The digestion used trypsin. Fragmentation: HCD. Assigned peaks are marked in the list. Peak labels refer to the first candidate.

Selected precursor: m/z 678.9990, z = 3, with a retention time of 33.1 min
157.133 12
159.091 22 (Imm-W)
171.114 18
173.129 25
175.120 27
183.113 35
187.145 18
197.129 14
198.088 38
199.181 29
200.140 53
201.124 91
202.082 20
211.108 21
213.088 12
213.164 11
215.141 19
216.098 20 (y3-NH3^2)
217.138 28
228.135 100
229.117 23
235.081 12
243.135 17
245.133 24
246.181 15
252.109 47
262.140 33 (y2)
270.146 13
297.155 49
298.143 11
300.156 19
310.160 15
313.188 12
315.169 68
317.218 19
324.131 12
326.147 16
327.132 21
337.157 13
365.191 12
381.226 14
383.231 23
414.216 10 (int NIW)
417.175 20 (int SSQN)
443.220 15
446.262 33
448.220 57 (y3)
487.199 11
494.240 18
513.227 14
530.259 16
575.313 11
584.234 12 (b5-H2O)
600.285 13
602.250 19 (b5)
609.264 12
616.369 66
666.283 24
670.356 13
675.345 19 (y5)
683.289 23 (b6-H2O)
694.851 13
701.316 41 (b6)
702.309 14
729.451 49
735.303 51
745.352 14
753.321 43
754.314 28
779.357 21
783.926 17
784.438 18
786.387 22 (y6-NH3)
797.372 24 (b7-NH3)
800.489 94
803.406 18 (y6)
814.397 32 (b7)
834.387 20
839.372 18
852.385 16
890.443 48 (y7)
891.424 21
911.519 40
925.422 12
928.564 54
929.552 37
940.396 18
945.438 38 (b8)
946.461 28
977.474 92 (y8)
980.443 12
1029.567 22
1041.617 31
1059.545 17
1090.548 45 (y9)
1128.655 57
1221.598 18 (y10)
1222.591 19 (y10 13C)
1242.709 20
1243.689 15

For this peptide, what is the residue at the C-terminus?
K = lysine.

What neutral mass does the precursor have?
2033.975 Da, found by subtracting 1.00728 from the m/z and multiplying the difference by 3.

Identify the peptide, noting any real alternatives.
1. EKDDNVLMLSSQNIWDK: very high, 99%

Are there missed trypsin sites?
1 (after K2).

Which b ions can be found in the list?
b5, b6, b7 and b8.

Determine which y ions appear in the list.
y2, y3, y5, y6, y7, y8, y9 and y10.

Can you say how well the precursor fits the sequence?
The m/z calculates to 678.9982, so the error is +1.2 ppm.